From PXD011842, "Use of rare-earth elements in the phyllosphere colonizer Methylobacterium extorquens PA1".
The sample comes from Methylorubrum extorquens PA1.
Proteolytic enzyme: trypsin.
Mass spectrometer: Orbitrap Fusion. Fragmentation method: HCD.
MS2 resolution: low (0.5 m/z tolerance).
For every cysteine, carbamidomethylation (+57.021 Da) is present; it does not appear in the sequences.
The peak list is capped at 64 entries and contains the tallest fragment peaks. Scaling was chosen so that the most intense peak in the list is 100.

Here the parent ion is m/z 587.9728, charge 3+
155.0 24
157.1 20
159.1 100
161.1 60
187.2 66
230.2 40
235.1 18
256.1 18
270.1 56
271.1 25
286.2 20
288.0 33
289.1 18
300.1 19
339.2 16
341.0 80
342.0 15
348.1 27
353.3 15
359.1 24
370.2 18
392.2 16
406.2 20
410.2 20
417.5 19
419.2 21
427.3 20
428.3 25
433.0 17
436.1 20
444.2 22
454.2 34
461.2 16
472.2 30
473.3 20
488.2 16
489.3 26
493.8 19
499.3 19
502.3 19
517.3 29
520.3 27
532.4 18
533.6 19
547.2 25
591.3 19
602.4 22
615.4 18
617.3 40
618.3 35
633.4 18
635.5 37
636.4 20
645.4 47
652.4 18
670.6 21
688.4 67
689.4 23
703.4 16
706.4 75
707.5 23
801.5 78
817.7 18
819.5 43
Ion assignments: 159.1 = a2, 801.5 = b16^2, 706.4 = b7, 187.2 = b2, 161.1 = y2, 270.1 = b3-H2O, 645.4 = y7, 819.5 = b8, 617.3 = b6-H2O, 635.5 = b6, 454.2 = b5-H2O, 288.0 = b3, 472.2 = b5, 359.1 = b4, 707.5 = b7 13C, 502.3 = b10^2
Top candidate: DATALYALLANGPTTQAA
ID confidence: 0.99
Molecular formula: C77H124N20O27; Calculated mass: 1760.8945 Da; Share of listed intensity explained: 41%; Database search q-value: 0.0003